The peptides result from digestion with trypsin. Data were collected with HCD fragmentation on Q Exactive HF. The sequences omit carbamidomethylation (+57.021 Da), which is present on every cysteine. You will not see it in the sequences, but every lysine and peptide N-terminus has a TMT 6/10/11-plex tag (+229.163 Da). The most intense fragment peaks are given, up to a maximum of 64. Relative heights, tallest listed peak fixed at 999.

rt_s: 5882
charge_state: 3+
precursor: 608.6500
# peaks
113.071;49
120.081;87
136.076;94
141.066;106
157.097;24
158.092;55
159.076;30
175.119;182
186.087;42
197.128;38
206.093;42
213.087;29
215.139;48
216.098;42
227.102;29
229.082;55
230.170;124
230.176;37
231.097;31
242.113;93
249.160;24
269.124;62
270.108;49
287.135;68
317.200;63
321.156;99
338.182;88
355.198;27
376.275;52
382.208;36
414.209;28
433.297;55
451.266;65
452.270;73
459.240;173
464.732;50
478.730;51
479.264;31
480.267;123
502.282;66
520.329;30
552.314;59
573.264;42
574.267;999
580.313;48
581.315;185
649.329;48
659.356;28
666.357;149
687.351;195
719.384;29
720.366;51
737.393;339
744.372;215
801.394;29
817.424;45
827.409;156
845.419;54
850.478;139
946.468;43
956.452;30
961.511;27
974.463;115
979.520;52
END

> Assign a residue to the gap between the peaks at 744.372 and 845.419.
Delta = 101.047; match: threonine (T) (residue mass 101.048).

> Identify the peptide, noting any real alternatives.
GGDDLGTEIANTLYR (near certain, 99%)

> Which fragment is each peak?
175.12 [y1], 338.18 [y2], 451.27 [y3], 552.31 [y4], 666.36 [y5], 737.39 [y6], 850.48 [y7], 979.52 [y8], 459.24 [b3], 574.27 [b4], 687.35 [b5], 744.37 [b6], 845.42 [b7], 974.46 [b8], 158.09 [y1-NH3], 321.16 [y2-NH3], 649.33 [y5-NH3], 719.38 [y6-H2O], 720.37 [y6-NH3], 961.51 [y8-H2O], 827.41 [b7-H2O], 956.45 [b8-H2O], 659.36 [a5], 817.42 [a7], 946.47 [a8], 141.07 [internal GT-H2O], 159.08 [internal GT], 186.09 [internal AN], 197.13 [internal TL-H2O], 213.09 [internal TE-H2O], 215.14 [internal TL], 216.10 [internal NT], 231.10 [internal TE], 269.12 [internal ANT-H2O], 287.14 [internal ANT], 136.08 [Y immonium], 230.17 [cleaved tag]

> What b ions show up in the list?
b3, b4, b5, b6, b7 and b8.

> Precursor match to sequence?
The deviation from the calculated m/z of 608.6494 is +1.0 ppm.

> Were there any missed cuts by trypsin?
Count: 0.

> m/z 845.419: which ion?
Peak at m/z 845.419, assigned b7: the first 7 residues (GGDDLGT), charge 1+.